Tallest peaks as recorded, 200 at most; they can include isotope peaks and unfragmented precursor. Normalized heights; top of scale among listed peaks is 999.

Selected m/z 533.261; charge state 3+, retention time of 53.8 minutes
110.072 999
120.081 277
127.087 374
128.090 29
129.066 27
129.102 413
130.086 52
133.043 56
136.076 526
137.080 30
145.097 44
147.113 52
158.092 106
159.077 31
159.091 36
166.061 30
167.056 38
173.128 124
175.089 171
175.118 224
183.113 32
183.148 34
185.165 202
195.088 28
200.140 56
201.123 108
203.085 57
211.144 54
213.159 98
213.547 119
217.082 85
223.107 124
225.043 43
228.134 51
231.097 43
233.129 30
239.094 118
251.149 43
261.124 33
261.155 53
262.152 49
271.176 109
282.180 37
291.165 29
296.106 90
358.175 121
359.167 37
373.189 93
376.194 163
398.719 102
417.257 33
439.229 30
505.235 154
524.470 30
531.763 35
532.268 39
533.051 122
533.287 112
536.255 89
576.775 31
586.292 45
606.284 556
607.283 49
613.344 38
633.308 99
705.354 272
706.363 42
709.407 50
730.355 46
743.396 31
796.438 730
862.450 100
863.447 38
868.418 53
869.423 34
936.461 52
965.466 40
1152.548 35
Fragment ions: 175.118 y1; 262.152 y2; 376.194 y3; 505.235 y4; 606.284 y5; 705.354 y6; 868.418 y7; 965.466 y8; 213.159 b2; 373.189 b3; 536.255 b4; 633.308 b5; 730.355 b6; 158.092 y1-NH3; 359.167 y3-NH3; 185.165 a2; 358.175 int(YPP); 133.043 imm. C(cam); 136.076 imm. Y; 137.080 imm. Y 13C; 607.283 y5 13C; 706.363 y6 13C; 869.423 y7 13C
Assignment: LVC(cam)YPPYVTENSR
Estimated probability: 99%
Calculated mass: 1596.7606 Da
Bond coverage: 11 of 12
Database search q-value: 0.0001
Organism: Dreissena polymorpha
Precursor neutral mass: 1596.761 Da

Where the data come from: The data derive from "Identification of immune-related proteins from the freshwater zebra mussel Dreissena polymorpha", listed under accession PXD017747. The specimen is from Dreissena polymorpha. The enzyme used for digestion was trypsin. The instrument used was Q Exactive HF.